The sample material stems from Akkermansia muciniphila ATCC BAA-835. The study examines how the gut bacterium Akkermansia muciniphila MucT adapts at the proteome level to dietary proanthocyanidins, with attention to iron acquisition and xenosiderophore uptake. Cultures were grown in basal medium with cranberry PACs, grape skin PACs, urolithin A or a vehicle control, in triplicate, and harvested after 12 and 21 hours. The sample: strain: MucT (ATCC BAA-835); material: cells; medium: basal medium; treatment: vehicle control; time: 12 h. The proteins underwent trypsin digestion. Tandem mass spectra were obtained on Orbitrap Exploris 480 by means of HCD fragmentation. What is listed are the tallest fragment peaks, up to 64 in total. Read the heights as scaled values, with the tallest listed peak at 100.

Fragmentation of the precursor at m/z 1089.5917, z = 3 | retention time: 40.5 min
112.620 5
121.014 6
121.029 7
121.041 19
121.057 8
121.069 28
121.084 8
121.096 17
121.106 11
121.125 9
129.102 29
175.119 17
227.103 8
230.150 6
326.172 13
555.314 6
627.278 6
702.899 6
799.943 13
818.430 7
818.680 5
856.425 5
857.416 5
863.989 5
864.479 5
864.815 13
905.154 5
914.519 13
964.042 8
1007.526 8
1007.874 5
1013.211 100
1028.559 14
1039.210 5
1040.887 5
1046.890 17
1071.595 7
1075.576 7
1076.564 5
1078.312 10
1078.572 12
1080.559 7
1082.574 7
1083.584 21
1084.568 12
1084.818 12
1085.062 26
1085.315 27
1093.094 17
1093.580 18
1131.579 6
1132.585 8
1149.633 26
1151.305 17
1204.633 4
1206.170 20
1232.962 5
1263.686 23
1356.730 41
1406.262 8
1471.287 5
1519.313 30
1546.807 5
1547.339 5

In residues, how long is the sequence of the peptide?
Residue count: 28.

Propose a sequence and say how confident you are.
KTPEVWDILEEVTKGHPVMLNRAPTLHR (confident)

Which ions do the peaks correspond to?
175.119 (y1), 702.899 (y12++), 799.943 (y14++), 863.989 (y15++), 914.519 (y16++), 964.042 (y17++), 1028.559 (y18++), 1093.094 (y19++), 1149.633 (y20++), 1206.170 (y21++), 1263.686 (y22++), 1356.730 (y23++), 1406.262 (y24++), 1519.313 (y26++), 1013.211 (y26+++), 1046.890 (y27+++), 230.150 (b2), 555.314 (b5), 856.425 (b7), 1082.574 (b9), 1546.807 (b27++), 1084.568 (y19-NH3++), 1083.584 (precursor-H2O+++), 326.172 (internal PEV), 627.278 (internal PEVWD), 1085.062 (y19-NH3++ iso1)